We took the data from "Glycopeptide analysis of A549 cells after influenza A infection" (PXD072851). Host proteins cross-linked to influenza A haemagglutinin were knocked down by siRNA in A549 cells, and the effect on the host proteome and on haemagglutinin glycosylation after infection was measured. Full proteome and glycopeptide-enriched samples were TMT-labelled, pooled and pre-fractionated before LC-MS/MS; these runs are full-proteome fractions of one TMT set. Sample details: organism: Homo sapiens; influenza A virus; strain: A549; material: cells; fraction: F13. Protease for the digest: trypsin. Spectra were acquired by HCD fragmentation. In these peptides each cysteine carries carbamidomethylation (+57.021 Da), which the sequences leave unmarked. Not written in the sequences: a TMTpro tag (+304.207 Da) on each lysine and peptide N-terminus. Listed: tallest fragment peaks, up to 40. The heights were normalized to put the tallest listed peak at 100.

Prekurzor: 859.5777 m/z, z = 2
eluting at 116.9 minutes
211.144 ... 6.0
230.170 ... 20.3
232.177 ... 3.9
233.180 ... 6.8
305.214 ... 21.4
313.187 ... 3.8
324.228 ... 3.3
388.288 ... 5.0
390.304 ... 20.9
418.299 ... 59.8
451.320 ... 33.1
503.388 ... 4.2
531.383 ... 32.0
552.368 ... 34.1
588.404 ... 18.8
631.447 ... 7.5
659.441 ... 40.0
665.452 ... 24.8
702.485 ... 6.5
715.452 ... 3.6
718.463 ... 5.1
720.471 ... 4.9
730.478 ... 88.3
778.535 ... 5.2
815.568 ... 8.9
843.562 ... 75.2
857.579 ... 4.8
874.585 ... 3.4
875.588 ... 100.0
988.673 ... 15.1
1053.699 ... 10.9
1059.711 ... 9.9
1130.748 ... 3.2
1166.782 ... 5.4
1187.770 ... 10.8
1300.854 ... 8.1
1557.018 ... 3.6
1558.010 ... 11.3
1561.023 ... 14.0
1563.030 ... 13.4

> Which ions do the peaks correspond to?
m/z 451.32: y1
m/z 552.37: y2
m/z 665.45: y3
m/z 778.54: y4
m/z 875.59: y5
m/z 988.67: y6
m/z 1059.71: y7
m/z 1130.75: y8
m/z 1187.77: y9
m/z 1300.85: y10
m/z 418.30: b1
m/z 531.38: b2
m/z 588.40: b3
m/z 659.44: b4
m/z 730.48: b5
m/z 843.56: b6
m/z 1053.70: b8
m/z 1166.78: b9
m/z 857.58: y5-H2O
m/z 390.30: a1
m/z 503.39: a2
m/z 631.45: a4
m/z 702.49: a5
m/z 815.57: a6
m/z 211.14: int LP
m/z 313.19: int LGAA
m/z 324.23: int LPL
m/z 305.21: intact tag

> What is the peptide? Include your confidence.
LLGAALPLLTK
How sure: almost certain, 99%

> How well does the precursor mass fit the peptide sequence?
Since the calculated m/z is 859.5754, the error works out to +2.7 ppm.

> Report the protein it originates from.
Myb-binding protein 1A (MYBBP1A, Q9BQG0, Homo sapiens), residues 308 to 318.

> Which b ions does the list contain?
b1, b2, b3, b4, b5, b6, b8 and b9.

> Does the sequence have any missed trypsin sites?
The peptide contains none.